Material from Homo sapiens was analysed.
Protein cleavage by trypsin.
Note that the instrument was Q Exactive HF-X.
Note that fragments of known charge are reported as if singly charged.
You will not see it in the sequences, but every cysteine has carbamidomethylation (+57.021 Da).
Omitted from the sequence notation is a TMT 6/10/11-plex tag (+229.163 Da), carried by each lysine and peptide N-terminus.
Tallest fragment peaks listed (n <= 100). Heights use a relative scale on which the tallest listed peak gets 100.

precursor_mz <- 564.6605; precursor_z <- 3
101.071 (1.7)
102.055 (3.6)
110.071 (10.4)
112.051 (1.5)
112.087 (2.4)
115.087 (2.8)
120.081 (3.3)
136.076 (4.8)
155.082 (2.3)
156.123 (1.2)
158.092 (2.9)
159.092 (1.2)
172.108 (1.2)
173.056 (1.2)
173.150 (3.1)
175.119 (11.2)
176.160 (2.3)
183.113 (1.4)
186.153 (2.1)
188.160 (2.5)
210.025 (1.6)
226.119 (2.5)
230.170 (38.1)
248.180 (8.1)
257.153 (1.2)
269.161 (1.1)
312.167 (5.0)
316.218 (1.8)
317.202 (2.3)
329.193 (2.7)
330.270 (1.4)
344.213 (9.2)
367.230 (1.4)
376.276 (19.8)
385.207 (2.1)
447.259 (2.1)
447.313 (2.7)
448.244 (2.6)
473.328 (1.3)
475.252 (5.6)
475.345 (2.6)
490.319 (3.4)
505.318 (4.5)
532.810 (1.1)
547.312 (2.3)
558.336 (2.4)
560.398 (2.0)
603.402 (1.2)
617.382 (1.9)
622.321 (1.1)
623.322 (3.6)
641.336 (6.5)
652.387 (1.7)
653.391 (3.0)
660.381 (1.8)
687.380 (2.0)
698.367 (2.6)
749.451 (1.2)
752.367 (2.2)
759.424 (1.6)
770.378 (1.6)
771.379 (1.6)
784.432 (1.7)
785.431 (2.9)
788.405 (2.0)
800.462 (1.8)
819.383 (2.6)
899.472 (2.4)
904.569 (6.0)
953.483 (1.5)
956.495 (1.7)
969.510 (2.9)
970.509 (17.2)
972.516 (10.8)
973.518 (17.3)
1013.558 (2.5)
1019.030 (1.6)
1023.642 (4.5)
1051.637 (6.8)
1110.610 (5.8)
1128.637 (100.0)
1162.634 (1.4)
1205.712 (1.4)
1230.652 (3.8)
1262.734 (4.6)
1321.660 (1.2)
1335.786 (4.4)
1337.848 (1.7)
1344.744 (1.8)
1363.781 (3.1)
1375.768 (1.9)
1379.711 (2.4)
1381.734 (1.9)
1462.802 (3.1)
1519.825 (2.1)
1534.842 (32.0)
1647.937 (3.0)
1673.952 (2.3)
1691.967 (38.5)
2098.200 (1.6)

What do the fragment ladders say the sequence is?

The precursor sits at m/z 564.6605 with charge 3+, so the neutral mass is 1690.960 Da.

y ions, from the C-terminus, starting at water plus a proton (19.018):
y1 175.119: +156.101 = R
y3 329.193: +154.074 = a gap that may be G + P (this step gives no order)
y 641.336: +312.143 = a stretch of undetermined residues
y 788.405: +147.069 = F
y 1375.768: +587.363 = a stretch of undetermined residues
From: last y ion; to: whole peptide (MH+); difference: 316.20 = S with the terminal +229.16

Take a proton (1.007) as the start and read the b series from the N-terminus:
b1 317.202: +316.195 = S with the terminal +229.16
b2 448.244: +131.042 = M
b3 547.312: +99.068 = V
b4 904.569: +357.257 = K(+229.16)
b5 1051.637: +147.068 = F
b7 1205.712: +154.075 = a gap that may be G + P (this step gives no order)
b8 1262.734: +57.022 = G
b9 1363.781: +101.047 = T
From the final b ion to the whole peptide (MH+ minus water): 310.18 = a stretch of undetermined residues

Reading, N- to C-terminus: SMVKF(154.075 Da)GT(154.074 Da)R (unresolved stretches are given as masses).

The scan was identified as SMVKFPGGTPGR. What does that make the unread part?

154.075: PG, 154.074 by calculation
154.074: PG, 154.074 by calculation
Total: 1690.959 Da calculated, 1690.960 Da from the precursor.

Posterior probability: 0.99
Marked peaks: R-NH3 immonium 112.087, F immonium 120.081, y1-NH3 158.092, y1 175.119, whole tag 230.170, y3-NH3 312.167, b1 317.202, y3 329.193, b2 448.244, b3 547.312, y7-H2O 623.322, y7 641.336, b11^2 759.424, y8-NH3 771.379, y8 788.405, b4 904.569, a5 1023.642, b5 1051.637, y9-NH3 1128.637, b7 1205.712, b8 1262.734, a9 1335.786, b9 1363.781, y11 1375.768, p 1691.967